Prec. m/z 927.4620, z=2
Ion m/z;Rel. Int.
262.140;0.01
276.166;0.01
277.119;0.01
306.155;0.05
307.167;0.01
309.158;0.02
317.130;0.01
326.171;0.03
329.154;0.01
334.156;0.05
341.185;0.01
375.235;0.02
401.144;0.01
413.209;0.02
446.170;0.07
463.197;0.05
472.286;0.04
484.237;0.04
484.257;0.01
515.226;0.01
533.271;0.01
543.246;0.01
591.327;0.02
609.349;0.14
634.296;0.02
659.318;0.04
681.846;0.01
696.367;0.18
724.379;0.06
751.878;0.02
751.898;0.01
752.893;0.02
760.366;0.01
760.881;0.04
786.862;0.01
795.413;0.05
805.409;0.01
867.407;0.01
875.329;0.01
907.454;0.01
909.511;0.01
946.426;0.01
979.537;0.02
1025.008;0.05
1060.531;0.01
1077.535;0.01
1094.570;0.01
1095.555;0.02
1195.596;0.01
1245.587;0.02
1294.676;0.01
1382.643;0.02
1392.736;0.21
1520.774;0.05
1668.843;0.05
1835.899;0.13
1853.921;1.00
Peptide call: WFEPVTDAIADHPVTR - 99%
Chemical formula: C85H124N22O25
Precursor error: -0.7 ppm
Matched intensity: 71%
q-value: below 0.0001
Neutral mass: 1852.909 Da
Order taken from the database: W1-F2, T15-R16
Ions assigned: 276.166 y2, 306.155 a2, 326.171 int EPV, 334.156 b2, 375.235 y3, 463.197 b3, 472.286 y4, 484.237 int PVTDA, 591.327 y5-18, 609.349 y5, 659.318 b5, 696.367 y13(2+), 724.379 y6, 751.878 y14-18(2+), 760.366 b6, 760.881 y14(2+), 795.413 y7, 946.426 b8, 979.537 y9, 1077.535 y10-17, 1094.570 y10, 1195.596 y11, 1245.587 b11, 1294.676 y12, 1382.643 b12, 1520.774 y14, 1853.921 prec

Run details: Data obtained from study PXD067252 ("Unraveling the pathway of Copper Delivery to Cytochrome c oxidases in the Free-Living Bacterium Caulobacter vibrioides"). The sample comes from Caulobacter vibrioides NA1000. Sample conditions: strain: NA1000; material: whole cells. Digestion protease: trypsin. Instrument: timsTOF Pro.